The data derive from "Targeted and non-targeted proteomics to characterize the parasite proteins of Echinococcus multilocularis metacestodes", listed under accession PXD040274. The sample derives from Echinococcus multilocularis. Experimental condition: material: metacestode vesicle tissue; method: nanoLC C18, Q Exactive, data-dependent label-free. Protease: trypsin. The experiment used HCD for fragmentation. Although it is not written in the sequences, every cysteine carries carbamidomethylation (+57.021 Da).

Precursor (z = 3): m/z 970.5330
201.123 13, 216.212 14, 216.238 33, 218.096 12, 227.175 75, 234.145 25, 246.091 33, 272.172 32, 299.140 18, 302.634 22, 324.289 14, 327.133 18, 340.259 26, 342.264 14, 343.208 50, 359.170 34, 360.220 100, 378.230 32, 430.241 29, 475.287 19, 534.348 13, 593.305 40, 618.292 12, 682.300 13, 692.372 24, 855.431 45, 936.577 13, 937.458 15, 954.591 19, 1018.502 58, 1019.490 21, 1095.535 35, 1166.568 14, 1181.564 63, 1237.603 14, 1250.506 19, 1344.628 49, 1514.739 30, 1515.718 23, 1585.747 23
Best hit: ILLFGTPVLIASVAGLYYYYVYSAPR - firm
Modified residues: none; Formula: C144H213N29O35; Calculated mass: 2908.5779 Da; Organism: Echinococcus multilocularis; Neutral mass: 2908.577 Da
Identified fragments:
- y(2), 272.172
- y(3), 343.208
- y(4), 430.241
- y(5), 593.305
- y(6), 692.372
- y(7), 855.431
- y(8), 1018.502
- y(9), 1181.564
- y(10), 1344.628
- y(12), 1514.739
- b(2), 227.175
- b(3), 340.259
- b(9), 954.591
- internal YY-CO, 299.140
- internal YY, 327.133